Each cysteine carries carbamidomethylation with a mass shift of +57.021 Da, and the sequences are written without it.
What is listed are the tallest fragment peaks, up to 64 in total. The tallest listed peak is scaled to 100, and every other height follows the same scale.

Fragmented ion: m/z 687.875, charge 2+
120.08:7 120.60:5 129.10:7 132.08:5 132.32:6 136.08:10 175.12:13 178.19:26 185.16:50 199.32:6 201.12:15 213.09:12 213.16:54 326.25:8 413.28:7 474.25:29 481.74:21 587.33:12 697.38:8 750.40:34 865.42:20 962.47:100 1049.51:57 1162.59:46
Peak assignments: 962.47 y8; 1049.51 y9; 213.16 b2; 185.16 a2; 1162.59 y10; 750.40 y6; 474.25 y4; 481.74 y8²⁺; 865.42 y7; 201.12 int LS; 175.12 y1; 587.33 y5; 213.09 int PD; 136.08 Y immonium; 326.25 b3; 413.28 b4
Best match: VLLSPDYLPAMR (prob. 0.99)
Modified residues: none
Chemical formula: C63H103N15O17S
Calculated monoisotopic mass: 1373.7377 Da
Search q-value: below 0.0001
Taxon: Homo sapiens
Residues the ladder does not order: V1-L2, P9-M11

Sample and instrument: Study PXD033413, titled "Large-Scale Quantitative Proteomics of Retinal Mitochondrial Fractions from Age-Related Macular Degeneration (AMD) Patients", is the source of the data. Species sampled: Homo sapiens. Recorded for this sample: material: retinal pigment epithelium, organelle-enriched fraction; clinical group: early AMD (Minnesota Grading System stage 2). The proteins were cleaved with trypsin. Instrument: Orbitrap Fusion Lumos.